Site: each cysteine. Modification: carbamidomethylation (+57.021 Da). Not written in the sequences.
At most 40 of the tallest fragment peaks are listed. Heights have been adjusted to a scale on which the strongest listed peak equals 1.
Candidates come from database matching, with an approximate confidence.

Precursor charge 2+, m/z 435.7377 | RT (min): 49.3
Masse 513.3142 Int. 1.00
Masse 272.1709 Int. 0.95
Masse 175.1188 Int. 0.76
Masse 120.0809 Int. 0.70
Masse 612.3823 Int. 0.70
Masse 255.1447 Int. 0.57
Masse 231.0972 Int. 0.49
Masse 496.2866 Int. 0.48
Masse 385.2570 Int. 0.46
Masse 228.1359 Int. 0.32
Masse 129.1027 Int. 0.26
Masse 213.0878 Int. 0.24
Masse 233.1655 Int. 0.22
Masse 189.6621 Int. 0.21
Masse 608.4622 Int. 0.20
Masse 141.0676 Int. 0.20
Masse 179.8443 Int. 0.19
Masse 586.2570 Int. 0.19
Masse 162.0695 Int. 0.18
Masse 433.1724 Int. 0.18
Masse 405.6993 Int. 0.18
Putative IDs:
* EEVQLPR | confident, 99%
Molecular formula: C37H63N11O13
Error: +0.2 ppm
Explained intensity: 66%
Bond coverage: 5 of 6
Species: Aspergillus fumigatus
Measured neutral mass: 869.461 Da
Order not fixed by the main ion series: none
Fragment annotation: 175.12 y1, 228.14 internal VQ, 231.10 a2, 255.14 y2-NH3, 272.17 y2, 385.26 y3, 496.29 y4-NH3, 513.31 y4, 612.38 y5

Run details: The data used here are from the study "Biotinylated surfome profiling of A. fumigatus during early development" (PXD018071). Source organism: Aspergillus fumigatus CEA10. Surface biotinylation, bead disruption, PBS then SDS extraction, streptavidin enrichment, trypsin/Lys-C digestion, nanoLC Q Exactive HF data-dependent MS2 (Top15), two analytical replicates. Recorded for this sample: strain: CEA10; extract: SDS buffer extract. For digestion, trypsin was used. The mass spectrometer used for acquisition was Q Exactive HF.